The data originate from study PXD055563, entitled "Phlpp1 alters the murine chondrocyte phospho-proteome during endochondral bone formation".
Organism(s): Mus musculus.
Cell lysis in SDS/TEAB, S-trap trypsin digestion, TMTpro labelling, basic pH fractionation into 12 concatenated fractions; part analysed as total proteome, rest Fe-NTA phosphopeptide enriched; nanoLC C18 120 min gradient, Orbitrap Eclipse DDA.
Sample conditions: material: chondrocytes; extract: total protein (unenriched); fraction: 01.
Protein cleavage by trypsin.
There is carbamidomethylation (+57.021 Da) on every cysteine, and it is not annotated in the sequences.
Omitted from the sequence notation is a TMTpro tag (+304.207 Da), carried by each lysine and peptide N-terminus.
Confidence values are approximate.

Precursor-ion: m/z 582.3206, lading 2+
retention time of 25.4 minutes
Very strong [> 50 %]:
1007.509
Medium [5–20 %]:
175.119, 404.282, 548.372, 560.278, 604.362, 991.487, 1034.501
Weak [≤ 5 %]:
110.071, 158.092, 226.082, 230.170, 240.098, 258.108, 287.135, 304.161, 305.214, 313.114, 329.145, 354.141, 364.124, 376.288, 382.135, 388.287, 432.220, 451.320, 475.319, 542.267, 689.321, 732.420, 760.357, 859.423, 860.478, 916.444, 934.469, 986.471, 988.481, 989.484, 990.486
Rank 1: VAEQQER
Probability correct: 99%
Modifications: only the fixed ones | Formula: C42[13C]7H83N13[15N]2O17 | Calculated mass: 1162.6267 Da | Share of listed intensity explained: 25% | Cleavages seen: 6 of 6 | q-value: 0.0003 | Neutral mass: 1162.627 Da
Interpreted peaks:
y1-NH3: 158.092
y1: 175.119
y2-NH3: 287.135
y2: 304.161
whole tag: 305.214
internal AEQ: 329.145
a1: 376.288
b1: 404.282
y3: 432.220
b2: 475.319
y4-H2O: 542.267
y4: 560.278
b3: 604.362
y5: 689.321
b4: 732.420
y6: 760.357
b5: 860.478